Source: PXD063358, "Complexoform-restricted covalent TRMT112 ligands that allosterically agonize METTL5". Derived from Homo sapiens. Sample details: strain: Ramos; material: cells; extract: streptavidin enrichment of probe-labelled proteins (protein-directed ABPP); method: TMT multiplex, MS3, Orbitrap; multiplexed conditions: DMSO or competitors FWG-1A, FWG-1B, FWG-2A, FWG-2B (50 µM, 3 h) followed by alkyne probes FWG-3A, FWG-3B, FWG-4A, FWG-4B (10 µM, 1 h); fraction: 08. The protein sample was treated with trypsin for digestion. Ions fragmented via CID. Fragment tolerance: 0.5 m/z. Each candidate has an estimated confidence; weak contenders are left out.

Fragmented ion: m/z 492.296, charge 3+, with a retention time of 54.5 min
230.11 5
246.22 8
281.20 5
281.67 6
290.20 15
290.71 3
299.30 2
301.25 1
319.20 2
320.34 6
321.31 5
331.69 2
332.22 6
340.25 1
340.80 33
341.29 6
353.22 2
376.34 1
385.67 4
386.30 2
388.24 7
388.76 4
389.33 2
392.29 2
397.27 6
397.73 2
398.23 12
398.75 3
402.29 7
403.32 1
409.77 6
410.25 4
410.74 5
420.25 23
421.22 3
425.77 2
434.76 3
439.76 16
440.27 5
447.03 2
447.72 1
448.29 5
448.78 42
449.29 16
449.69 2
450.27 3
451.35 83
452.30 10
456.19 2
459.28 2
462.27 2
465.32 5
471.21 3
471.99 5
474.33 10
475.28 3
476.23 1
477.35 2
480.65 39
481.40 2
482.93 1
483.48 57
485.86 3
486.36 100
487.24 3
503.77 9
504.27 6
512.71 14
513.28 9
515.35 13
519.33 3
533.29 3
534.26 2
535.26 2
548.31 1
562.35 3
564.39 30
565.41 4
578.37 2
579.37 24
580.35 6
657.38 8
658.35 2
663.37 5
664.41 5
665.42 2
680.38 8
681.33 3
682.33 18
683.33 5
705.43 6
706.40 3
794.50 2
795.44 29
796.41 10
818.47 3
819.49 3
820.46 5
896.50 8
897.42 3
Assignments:
ion	m/z
parent-H2O+++	486.36
y1	451.35
b5++	448.78
y3++	340.80
b4	795.44
y2	579.37
b3	682.33
b5-H2O++	439.76
y2++	290.20
b4++	398.23
b4 M+1	796.41
y1 M+1	452.30
b6-H2O++	503.77
b5	896.50
y3	680.38
y4++	397.27
y2 M+1	580.35
b3 M+1	683.33
y3-NH3	663.37
b5 M+1	897.42
y2-NH3	562.35
y3 M+1	681.33
Likeliest peptide: (+304.21)-ETFLTQK(+304.21) (confident)
Monoisotopic mass: 1473.8688 Da
Matched intensity: 50%
Measured neutral mass: 1473.866 Da
Residues whose order the peaks leave open: E1-F3